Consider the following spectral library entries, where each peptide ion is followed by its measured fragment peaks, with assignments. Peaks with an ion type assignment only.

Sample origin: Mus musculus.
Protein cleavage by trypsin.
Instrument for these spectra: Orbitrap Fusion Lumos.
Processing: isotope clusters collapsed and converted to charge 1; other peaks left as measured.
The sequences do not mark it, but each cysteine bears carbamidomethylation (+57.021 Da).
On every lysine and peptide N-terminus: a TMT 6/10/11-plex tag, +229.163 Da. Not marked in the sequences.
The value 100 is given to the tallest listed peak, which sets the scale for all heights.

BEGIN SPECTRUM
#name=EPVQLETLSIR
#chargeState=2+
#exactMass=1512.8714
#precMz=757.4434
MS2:
175.12[5%] y1
230.17[8%] whole tag
325.19[1%] internal PVQ
331.22[8%] a1
358.21[1%] y3-NH3
359.21[16%] b1
456.27[1%] b2
555.33[2%] b3
589.37[4%] y5
683.39[6%] b4
718.41[2%] y6
796.48[2%] b5
831.50[4%] y7
925.52[1%] b6
959.55[2%] y8
1026.57[3%] b7
1155.68[38%] y10
1513.88[100%] parent
END SPECTRUM
Conf.: high, 99%